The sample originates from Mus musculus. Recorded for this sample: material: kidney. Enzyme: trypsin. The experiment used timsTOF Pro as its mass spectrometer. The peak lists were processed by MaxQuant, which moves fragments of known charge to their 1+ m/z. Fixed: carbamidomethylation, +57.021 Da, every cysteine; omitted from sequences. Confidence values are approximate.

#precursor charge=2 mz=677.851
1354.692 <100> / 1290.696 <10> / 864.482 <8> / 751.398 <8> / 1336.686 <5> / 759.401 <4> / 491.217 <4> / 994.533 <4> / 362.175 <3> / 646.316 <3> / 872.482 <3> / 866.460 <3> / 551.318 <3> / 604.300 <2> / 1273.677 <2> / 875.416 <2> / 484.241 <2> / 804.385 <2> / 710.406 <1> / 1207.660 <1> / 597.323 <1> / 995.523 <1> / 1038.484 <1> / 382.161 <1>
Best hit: M(ox)K(hib)EIAEAYLGK (90%)
Matched intensity: 77%; Bond coverage: 7 of 10; Protein match: Heat shock cognate 71 kDa protein (Hspa8, P63017); Position in protein: 127-137; Observed mass: 1353.687 Da; Order not fixed by the main ion series: A5-E6, L9-K11
Labelled peaks: 362.175 is b2, 491.217 is b3, 551.318 is y5, 604.300 is b4, 751.398 is y7, 804.385 is b6, 864.482 is y8, 875.416 is b7, 1038.484 is b8, 1207.660 is y10, 1354.692 is prec